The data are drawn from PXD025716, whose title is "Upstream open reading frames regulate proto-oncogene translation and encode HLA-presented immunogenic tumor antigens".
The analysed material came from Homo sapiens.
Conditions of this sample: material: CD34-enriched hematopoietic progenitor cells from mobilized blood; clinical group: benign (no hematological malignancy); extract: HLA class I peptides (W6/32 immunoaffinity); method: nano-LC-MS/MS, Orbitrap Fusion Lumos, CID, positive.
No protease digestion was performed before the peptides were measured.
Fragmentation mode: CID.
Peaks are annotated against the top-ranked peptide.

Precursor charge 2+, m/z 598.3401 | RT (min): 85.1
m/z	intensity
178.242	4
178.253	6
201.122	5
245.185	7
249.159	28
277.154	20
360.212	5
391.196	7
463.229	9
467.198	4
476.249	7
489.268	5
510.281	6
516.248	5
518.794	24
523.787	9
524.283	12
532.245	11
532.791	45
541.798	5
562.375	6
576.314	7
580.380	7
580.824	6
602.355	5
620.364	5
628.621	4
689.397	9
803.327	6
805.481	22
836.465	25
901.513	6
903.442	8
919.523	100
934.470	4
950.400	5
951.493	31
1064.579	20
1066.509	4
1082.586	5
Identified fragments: 245.185 [y2]; 360.212 [y3]; 620.364 [y5]; 805.481 [y7]; 919.523 [y8]; 1082.586 [y9]; 541.798 [y9++]; 277.154 [b2]; 391.196 [b3]; 576.314 [b5]; 689.397 [b6]; 836.465 [b7]; 951.493 [b8]; 476.249 [b8++]; 1064.579 [b9]; 532.791 [b9++]; 489.268 [y4-H2O]; 602.355 [y5-H2O]; 901.513 [y8-H2O]; 934.470 [b8-NH3]; 523.787 [b9-H2O++]; 524.283 [b9-NH3++]; 249.159 [a2]; 463.229 [int YNGK]
Peptide call: IYNGKLFDLL
Assignment confidence: 0.99
PTMs: none | Precursor mass error: +0.7 ppm | From protein: Kinesin-like protein KIF2C (KIF2C, Q99661) | Position in protein: 404-413